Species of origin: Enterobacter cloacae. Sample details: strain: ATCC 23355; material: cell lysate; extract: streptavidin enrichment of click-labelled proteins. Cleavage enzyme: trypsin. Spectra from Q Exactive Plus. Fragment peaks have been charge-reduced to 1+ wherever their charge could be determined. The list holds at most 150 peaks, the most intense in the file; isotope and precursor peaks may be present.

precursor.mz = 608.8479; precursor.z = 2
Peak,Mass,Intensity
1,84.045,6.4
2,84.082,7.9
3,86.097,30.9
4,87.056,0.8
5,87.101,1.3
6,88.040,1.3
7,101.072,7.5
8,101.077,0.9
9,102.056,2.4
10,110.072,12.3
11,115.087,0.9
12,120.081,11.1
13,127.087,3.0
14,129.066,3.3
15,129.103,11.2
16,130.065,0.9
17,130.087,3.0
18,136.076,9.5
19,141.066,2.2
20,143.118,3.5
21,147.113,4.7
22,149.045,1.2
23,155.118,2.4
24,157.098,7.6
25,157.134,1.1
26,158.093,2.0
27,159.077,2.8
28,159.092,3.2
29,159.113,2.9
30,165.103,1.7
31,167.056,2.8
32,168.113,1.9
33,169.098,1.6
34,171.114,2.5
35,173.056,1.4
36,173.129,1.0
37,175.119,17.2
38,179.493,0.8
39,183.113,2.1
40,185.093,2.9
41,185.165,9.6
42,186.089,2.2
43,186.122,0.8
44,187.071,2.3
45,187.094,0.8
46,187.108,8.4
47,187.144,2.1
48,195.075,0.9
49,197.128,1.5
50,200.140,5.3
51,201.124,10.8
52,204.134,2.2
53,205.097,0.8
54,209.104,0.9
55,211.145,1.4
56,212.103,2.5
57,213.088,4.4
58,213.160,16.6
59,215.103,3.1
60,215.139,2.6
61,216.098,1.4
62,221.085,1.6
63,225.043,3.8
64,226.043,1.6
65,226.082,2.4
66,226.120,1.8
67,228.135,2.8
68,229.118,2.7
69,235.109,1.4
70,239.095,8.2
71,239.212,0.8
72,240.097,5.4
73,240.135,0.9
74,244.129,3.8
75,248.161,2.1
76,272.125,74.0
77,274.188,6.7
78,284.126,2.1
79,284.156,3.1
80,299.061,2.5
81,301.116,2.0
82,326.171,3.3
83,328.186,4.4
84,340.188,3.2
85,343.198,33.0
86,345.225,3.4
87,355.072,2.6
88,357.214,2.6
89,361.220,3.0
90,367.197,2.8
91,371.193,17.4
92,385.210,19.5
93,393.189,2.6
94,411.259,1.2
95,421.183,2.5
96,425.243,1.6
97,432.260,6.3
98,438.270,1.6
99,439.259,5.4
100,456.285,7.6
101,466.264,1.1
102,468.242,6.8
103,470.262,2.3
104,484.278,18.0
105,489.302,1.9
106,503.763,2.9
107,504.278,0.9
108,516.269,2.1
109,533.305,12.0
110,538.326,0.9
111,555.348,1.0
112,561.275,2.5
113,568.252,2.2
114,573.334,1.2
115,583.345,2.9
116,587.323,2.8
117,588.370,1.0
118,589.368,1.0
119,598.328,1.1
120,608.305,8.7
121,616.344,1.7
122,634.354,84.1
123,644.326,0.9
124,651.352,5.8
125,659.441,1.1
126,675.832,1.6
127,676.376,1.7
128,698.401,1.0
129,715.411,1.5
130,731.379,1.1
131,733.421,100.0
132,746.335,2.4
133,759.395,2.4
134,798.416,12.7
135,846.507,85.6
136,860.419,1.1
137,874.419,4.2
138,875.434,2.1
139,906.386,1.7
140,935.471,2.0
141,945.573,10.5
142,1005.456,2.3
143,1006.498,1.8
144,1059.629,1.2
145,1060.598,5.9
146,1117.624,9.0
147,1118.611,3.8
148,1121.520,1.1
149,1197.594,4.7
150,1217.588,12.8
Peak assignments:
175.119	y1
274.188	y2
361.220	y3
432.260	y4
533.305	y5
634.354	y6
733.421	y7
846.507	y8
945.573	y9
1060.598	y10
1117.624	y11
157.098	b2
272.125	b3
371.193	b4
484.278	b5
583.345	b6
158.093	y1-17
616.344	y6-18
715.411	y7-18
466.264	b5-18
129.103	a2
244.129	a3
343.198	a4
456.285	a5
555.348	a6
141.066	int AS-18
159.077	int AS
159.113	int SV-28
169.098	int SV-18
173.056	int GD
173.129	int VT-28
183.113	int VT-18
185.165	int VL-28
187.108	int SV
201.124	int VT
213.160	int VL
215.103	int DV
328.186	int DVL
385.210	int GDVL
86.097	Imm-L/I
88.040	Imm-D
87.101	Imm-L/I isotope
Possible sequences:
1) VGDVLVTTASVR - 99%
Molecular formula: C52H93N15O18
Calculated mass: 1215.6823 Da
Precursor mass error: -0.9 ppm
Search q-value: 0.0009
Observed mass: 1215.681 Da